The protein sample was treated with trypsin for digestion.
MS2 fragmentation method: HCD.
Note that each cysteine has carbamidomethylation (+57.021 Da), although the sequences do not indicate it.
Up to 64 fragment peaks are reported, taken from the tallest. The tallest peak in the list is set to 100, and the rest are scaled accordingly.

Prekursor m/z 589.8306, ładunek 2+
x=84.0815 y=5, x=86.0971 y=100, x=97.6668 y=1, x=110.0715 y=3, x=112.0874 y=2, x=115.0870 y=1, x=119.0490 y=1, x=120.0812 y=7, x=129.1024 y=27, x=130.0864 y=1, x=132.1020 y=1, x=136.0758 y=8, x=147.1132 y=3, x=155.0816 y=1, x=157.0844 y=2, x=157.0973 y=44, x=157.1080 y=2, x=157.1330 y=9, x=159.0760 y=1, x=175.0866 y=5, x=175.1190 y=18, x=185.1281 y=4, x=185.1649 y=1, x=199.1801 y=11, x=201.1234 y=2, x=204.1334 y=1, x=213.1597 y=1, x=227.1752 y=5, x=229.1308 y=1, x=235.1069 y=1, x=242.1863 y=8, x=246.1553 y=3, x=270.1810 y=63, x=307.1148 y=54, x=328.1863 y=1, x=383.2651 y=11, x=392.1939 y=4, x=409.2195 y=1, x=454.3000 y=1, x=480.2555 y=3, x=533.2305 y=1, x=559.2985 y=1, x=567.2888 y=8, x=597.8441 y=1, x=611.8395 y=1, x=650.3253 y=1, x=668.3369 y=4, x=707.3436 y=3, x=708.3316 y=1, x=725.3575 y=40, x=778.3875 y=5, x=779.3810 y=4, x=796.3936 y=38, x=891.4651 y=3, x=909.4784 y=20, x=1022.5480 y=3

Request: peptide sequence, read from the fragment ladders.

The neutral mass of the precursor (m/z 589.8306, 2+) is 1177.647 Da.

The y-ion series, read from the C-terminus, with a start of 19.018 (water plus a proton):
y1 175.1190: +156.1012 = R
y2 246.1553: +71.0363 = A
y3 409.2195: +163.0642 = Y
y4 480.2555: +71.0360 = A
y5 567.2888: +87.0333 = S
y6 668.3369: +101.0481 = T
y7 725.3575: +57.0206 = G
y8 796.3936: +71.0361 = A
y9 909.4784: +113.0848 = L/I
Gap between the last y ion and the whole peptide (MH+): 269.18 = a gap that may be L/I + R (this step gives no order)

Beginning at a proton (1.007), read the b ions from the N-terminus:
b? 157.0973: +156.0900 = a gap that may be R, or G + V (this step gives no order)
b? 270.1810: +113.0837 = L/I
b? 383.2651: +113.0841 = L/I
b? 454.3000: +71.0349 = A

Result: <gap 156.0900>LLAGTSAYAR, incomplete where a mass is shown. L is written for L/I.

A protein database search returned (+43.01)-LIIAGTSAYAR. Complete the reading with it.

156.0900: (+43.01)-L, 156.090 by calculation
Its calculated mass is 1177.646 Da, and the precursor gives 1177.647.

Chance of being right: 99%
Annotation: 86.0971 [L/I immonium]; 112.0874 [R-NH3 immonium]; 129.1024 [a(1)]; 136.0758 [Y immonium]; 157.0973 [b(1)]; 157.1080 [y(1)-H2O]; 157.1330 [int IA-CO]; 159.0760 [int GT]; 175.1190 [y(1)]; 185.1281 [int IA]; 199.1801 [int II-CO]; 227.1752 [int II]; 229.1308 [y(2)-NH3]; 235.1069 [int AY]; 242.1863 [a(2)]; 246.1553 [y(2)]; 270.1810 [b(2)]; 383.2651 [b(3)]; 392.1939 [y(3)-NH3]; 409.2195 [y(3)]; 454.3000 [b(4)]; 480.2555 [y(4)]; 567.2888 [y(5)]; 650.3253 [y(6)-H2O]; 668.3369 [y(6)]; 707.3436 [y(7)-H2O]; 708.3316 [y(7)-NH3]; 725.3575 [y(7)]; 778.3875 [y(8)-H2O]; 796.3936 [y(8)]; 891.4651 [y(9)-H2O]; 909.4784 [y(9)]